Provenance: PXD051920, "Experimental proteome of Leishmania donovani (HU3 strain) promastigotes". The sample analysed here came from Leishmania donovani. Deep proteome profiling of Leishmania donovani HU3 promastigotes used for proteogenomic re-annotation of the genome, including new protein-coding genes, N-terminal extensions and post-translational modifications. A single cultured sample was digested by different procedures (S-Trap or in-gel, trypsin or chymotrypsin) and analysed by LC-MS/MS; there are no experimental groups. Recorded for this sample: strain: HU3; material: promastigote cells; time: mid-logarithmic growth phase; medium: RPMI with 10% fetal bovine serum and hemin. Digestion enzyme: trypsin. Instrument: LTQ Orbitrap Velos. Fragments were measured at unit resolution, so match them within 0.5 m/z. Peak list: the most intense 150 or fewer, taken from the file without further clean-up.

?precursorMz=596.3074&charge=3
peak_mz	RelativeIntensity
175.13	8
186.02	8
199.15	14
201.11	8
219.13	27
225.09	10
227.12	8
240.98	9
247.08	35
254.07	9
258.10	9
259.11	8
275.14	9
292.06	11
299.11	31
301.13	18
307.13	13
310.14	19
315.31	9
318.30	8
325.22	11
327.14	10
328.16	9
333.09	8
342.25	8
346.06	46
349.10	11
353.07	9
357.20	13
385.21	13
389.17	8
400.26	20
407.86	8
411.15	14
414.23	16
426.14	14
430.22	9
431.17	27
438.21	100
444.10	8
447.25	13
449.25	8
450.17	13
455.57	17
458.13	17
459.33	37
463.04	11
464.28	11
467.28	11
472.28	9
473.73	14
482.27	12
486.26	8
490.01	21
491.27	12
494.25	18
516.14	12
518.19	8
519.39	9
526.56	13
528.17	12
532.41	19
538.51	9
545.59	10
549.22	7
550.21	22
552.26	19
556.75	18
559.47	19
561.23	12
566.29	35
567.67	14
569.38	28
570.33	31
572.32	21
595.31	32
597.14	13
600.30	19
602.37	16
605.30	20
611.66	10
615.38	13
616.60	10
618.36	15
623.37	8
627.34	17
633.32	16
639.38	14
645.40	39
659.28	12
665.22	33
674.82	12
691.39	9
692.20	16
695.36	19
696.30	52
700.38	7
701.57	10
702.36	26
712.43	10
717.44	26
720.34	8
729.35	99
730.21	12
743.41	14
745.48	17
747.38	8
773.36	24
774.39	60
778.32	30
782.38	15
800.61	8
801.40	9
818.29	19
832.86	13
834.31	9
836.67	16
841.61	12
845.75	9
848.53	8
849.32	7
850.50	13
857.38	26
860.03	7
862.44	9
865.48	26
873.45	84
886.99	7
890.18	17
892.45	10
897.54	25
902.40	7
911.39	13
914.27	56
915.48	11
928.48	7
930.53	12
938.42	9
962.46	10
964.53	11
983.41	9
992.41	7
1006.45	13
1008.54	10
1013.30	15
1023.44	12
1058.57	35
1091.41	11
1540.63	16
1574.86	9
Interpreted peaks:
- 310.14: y2
- 438.21: y4
- 566.29: y5
- 729.35: y6
- 857.38: y7
- 665.22: y12^2
- 247.08: b2
- 346.06: b3
- 459.33: b4
- 645.40: b6
- 774.39: b7
- 873.45: b8
- 930.53: b9
- 1058.57: b10
- 549.22: y5-NH3
- 219.13: a2
- 627.34: b6-H2O or y11-H2O^2
- 730.21: y6 isotope
Best candidate: VFVIGEEVGQYQGAYK 0.99
Modifications: none; Chemical formula: C83H123N19O25; Calculated monoisotopic mass: 1785.8938 Da; Error: +3.7 ppm; Intensity explained: 28%; Bonds covered: 11 of 15; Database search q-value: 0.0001; Neutral mass: 1785.900 Da; Residues the ladder does not order: V1-F2, G5-E6, G13-A14, Y15-K16